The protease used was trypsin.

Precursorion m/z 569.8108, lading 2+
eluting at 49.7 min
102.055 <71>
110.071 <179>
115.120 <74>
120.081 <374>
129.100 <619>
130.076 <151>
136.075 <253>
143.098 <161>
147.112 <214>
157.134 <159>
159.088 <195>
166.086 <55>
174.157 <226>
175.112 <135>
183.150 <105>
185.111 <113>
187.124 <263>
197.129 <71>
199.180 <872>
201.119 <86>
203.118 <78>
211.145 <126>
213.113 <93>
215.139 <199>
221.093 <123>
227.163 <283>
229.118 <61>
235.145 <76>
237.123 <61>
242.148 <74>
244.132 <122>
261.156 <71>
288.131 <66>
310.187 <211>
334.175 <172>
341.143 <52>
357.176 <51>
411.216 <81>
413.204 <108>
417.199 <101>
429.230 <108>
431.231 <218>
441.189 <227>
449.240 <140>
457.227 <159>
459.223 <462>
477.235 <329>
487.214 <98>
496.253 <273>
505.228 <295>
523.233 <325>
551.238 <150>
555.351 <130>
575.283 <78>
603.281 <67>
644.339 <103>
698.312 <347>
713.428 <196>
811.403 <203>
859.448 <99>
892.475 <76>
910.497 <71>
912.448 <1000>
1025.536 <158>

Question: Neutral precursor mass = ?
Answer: 1137.607 Da, from (m/z − 1.00728) × 2.

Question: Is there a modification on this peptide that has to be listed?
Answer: No, nothing to report.

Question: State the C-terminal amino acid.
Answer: That is lysine (K).

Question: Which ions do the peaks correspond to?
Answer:
147.11 → y(1)
496.25 → y(3)
698.31 → y(5)
811.40 → y(6)
912.45 → y(7)
1025.54 → y(8)
341.14 → y(5)-NH3²⁺
199.18 → a(2)
417.20 → int(TLSD)
136.08 → Y immonium

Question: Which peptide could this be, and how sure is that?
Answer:
* IITLSDWYK (0.99)

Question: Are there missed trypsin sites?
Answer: It has none.